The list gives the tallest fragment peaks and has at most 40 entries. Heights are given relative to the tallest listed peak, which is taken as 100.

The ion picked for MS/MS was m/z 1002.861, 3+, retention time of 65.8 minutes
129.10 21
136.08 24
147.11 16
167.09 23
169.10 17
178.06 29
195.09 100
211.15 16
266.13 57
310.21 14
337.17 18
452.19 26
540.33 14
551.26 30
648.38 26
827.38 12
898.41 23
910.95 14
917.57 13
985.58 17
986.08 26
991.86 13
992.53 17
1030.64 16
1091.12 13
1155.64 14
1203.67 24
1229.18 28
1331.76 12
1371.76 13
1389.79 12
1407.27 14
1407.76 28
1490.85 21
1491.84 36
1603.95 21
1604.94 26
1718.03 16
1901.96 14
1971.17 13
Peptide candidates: {"GHAADVFEAYTQLLTEMVLRLPYQIK": "99%"}
Elemental formula: C138H216N34O39S
Residues the ladder does not order: G1-H2, F7-E8, Y10-L13, E16-V18, R20-L21, P22-I25
Fragment ions: 147.11 = y1, 648.38 = y5, 917.57 = y7, 1030.64 = y8, 1389.79 = y11, 1490.85 = y12, 1603.95 = y13, 195.09 = b2, 266.13 = b3, 337.17 = b4, 452.19 = b5, 551.26 = b6, 827.38 = b8, 898.41 = b9, 129.10 = y1-H2O, 167.09 = a2, 211.15 = int LP, 136.08 = Imm-Y, 1604.94 = y13 iso1

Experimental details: Peptides were produced with trypsin as the protease. Acquisition: HCD on Orbitrap Exploris 480.